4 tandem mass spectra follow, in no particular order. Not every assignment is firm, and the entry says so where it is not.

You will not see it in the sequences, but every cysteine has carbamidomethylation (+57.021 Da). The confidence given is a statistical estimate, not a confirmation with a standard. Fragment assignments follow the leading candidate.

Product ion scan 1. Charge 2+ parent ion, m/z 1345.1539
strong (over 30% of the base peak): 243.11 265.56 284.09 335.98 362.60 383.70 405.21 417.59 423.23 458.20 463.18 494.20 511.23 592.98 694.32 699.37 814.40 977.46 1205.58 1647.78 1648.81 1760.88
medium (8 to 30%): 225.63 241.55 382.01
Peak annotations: 423.23 -> y3+ +EFK, 699.37 -> y5+ +YL, 814.40 -> y6+ +D, 977.46 -> y7+ +Y, 1205.58 -> y9+ +DI, 1647.78 -> y13+, 1760.88 -> y14+ +L, 243.11 -> b2+ +NQ, 458.20 -> b4+ +NT, 405.21 -> y3-H2O+, 511.23 -> b5-H2O+
Assignment: NQNTASIAELNSLQDIYDYLEFK
Confidence: fairly high, 90%
Cleavages seen: 9 of 22; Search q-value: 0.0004; From protein: Transcription elongation factor SPT6 (SPT6, P23615); Protein positions: 454-476; Organism: Saccharomyces cerevisiae; Stretches of unproven order: N1-Q2, N3-T4, A5-E9, N11-Q14, D15-I16, Y19-L20, E21-K23

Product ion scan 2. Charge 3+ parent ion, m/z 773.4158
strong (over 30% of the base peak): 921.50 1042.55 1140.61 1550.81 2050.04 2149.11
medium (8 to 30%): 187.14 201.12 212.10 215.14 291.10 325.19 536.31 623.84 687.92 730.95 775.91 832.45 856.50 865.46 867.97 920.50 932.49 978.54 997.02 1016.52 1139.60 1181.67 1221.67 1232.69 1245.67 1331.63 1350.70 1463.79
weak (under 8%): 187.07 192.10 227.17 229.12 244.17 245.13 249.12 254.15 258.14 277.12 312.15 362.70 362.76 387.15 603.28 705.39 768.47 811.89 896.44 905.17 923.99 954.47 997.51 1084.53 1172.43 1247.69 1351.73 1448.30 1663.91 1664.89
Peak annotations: nothing assigned
Assignment: not identified

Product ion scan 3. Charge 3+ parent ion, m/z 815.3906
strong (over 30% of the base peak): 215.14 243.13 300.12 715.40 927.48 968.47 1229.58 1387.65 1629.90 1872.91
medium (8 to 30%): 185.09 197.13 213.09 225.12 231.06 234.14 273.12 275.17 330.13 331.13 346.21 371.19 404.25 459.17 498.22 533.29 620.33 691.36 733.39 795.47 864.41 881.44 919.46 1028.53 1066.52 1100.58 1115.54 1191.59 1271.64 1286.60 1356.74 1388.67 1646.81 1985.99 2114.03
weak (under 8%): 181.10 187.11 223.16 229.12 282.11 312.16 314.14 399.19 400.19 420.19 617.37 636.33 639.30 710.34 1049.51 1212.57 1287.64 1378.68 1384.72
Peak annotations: 1646.81 -> y14+, 1872.91 -> y16+ +PE, 1985.99 -> y17+ +L, 231.06 -> b2+ +DD, 330.13 -> b3+ +V, 459.17 -> b4+ +E, 1286.60 -> y11-NH3+, 1049.51 -> y18-NH3++
Assignment: DDVELPETLEERDTINNTANR
Confidence: low, 45%

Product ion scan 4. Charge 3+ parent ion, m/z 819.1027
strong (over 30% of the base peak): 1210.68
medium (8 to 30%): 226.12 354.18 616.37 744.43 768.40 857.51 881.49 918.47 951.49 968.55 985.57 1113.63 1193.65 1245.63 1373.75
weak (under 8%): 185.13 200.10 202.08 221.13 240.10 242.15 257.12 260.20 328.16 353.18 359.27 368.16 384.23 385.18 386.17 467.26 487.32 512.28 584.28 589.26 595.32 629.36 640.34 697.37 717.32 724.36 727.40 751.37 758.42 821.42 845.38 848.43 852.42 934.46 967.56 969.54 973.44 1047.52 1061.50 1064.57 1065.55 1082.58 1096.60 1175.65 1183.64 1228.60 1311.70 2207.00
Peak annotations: 881.49 -> y8+, 951.49 -> y9-NH3+, 221.13 -> a2+
Assignment: TFDLEVVLRSNRGSTTFANISK
Confidence: low, 60%

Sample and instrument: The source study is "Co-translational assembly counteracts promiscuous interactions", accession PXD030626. The material is from Saccharomyces cerevisiae. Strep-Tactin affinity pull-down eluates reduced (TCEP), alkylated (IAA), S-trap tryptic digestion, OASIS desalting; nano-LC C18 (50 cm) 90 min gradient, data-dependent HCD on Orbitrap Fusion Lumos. Digested with trypsin. Measured on Orbitrap Fusion Lumos. Charge deconvolution was applied to those fragments whose charge was readable.